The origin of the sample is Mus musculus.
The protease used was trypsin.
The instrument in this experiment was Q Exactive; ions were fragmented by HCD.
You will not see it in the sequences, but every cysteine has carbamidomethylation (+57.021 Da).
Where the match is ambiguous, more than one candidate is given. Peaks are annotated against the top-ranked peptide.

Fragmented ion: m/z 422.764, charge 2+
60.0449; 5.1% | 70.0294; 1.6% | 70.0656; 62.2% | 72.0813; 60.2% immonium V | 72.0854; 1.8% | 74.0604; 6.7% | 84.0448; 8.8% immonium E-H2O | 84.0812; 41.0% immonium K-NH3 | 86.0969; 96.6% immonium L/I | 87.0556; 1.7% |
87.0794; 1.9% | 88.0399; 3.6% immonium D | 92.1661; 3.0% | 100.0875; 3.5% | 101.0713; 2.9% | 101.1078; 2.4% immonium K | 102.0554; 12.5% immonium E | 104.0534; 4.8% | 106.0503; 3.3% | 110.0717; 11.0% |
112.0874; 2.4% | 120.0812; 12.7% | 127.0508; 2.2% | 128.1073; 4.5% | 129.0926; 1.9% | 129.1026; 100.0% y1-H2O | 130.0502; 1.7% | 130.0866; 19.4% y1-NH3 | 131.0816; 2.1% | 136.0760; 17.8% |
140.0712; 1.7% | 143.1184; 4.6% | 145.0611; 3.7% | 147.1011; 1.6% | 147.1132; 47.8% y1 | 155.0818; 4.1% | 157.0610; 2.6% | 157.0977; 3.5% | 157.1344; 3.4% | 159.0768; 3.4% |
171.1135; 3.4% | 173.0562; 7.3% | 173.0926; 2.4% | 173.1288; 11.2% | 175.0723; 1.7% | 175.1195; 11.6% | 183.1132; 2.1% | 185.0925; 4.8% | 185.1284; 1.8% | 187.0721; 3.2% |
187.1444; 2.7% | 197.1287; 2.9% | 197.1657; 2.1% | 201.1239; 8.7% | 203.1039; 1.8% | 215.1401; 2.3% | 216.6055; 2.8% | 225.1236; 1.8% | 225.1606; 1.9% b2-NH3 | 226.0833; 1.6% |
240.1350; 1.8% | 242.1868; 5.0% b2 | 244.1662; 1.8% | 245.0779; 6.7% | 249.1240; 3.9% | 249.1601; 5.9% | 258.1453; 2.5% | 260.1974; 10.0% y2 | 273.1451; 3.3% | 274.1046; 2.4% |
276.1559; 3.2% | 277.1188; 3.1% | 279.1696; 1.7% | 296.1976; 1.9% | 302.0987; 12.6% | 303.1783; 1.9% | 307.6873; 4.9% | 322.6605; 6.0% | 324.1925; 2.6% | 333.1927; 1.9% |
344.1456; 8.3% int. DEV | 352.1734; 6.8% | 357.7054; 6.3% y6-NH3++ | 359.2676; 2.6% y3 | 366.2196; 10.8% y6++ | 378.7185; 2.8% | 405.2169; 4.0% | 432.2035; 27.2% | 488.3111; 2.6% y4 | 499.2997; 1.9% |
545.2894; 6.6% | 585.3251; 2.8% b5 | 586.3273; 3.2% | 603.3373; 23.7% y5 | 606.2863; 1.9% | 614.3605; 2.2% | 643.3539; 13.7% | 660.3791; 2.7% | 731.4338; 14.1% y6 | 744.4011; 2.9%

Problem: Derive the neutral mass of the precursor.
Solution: It comes to 843.513 Da, via (m/z − 1.00728) × 2.

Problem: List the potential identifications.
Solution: {"LKDEVLK": "99%"}